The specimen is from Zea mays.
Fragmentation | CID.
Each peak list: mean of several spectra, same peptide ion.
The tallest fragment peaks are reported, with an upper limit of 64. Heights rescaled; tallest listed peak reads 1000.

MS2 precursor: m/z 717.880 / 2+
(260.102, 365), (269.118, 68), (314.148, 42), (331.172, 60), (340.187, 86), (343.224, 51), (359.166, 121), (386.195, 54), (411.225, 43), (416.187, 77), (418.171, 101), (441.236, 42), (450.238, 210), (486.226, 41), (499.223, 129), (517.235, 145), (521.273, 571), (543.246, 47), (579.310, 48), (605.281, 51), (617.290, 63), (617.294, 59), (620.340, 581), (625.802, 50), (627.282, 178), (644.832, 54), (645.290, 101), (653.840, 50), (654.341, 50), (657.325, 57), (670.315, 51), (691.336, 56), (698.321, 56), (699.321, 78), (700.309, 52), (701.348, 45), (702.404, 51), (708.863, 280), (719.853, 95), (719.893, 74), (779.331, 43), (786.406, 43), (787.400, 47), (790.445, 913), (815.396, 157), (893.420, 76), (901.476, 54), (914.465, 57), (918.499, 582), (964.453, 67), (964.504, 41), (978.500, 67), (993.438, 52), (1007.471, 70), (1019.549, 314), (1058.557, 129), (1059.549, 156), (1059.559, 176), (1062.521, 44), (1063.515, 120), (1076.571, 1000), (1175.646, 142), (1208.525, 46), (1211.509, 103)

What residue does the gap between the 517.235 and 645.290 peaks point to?
Measured gap 128.055 versus residue mass 128.059: a match to glutamine (Q).

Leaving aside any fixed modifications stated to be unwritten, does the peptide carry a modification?
None.

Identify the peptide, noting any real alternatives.
AGMVGTQAVVAFQR
Probability correct: 99%
Close rivals: none close

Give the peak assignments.
y10 at 1076.571, y7 at 790.445, y8 at 918.499, y5 at 620.340, y4 at 521.273, b3 at 260.102, y9 at 1019.549, parent-H2O²⁺ at 708.863, y3 at 450.238, b7-H2O at 627.282, b9 at 815.396, y10-NH3 at 1059.549, b6 at 517.235, y11 at 1175.646, y10-H2O at 1058.557, b6-H2O at 499.223, b4 at 359.166, b7 at 645.290, b5 at 416.187, a4 at 331.172, a7 at 617.294, b10 at 914.465, b8-H2O at 698.321, y8-NH3 at 901.476, y12-H2O²⁺ at 644.832, internal-VGTQ at 386.195, y12²⁺ isotope at 654.341, y12²⁺ at 653.840, y11-H2O²⁺ at 579.310, a9 at 787.400

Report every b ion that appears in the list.
b3, b4, b5, b6, b7, b9 and b10.

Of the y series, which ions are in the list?
y3, y4, y5, y7, y8, y9, y10, y11 and y12.

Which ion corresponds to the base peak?
The identity of the m/z 1076.571 peak is y10: the last 10 residues (GTQAVVAFQR), charge 1+.

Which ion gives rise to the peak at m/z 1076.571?
Assignment for m/z 1076.571: y10, i.e. the last 10 residues (GTQAVVAFQR), charge 1+.